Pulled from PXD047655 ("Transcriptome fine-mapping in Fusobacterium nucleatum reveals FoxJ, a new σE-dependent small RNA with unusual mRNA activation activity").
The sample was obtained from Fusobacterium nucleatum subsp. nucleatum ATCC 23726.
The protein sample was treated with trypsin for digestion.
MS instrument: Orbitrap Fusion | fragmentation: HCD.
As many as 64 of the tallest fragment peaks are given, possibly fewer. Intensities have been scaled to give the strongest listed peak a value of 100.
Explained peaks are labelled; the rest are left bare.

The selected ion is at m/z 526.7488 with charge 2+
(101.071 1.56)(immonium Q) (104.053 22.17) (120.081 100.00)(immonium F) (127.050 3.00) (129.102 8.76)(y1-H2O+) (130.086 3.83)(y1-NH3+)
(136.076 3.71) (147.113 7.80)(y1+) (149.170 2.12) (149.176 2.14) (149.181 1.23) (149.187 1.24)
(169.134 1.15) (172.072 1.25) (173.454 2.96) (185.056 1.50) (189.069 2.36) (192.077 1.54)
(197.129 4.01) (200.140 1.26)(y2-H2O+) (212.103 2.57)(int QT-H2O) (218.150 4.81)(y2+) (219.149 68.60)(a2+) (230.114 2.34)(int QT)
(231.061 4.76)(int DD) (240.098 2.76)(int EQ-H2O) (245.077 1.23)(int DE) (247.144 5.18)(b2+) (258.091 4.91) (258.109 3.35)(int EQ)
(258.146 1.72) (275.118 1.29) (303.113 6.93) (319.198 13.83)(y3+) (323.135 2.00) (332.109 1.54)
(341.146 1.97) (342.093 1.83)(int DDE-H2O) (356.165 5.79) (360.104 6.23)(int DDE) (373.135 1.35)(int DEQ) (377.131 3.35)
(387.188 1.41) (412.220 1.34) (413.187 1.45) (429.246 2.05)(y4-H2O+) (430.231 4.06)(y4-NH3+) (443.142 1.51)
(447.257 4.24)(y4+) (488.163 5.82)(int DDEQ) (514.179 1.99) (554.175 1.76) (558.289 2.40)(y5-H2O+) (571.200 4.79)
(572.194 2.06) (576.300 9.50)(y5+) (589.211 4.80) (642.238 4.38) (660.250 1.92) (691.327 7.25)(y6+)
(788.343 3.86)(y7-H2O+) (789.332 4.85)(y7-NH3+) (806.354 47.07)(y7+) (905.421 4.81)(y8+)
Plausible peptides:
1) FVDDEQTAK (firm)
Mods: none
Elemental formula: C45H69N11O18
Theoretical neutral mass: 1051.4822 Da
Matched intensity: 76%
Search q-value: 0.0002
Protein: Bacterial extracellular solute-binding protein, family 7 (HMPREF0397_0438, D5RB53)
Organism: Fusobacterium nucleatum
Observed mass: 1051.483 Da
Residues whose order the peaks leave open: none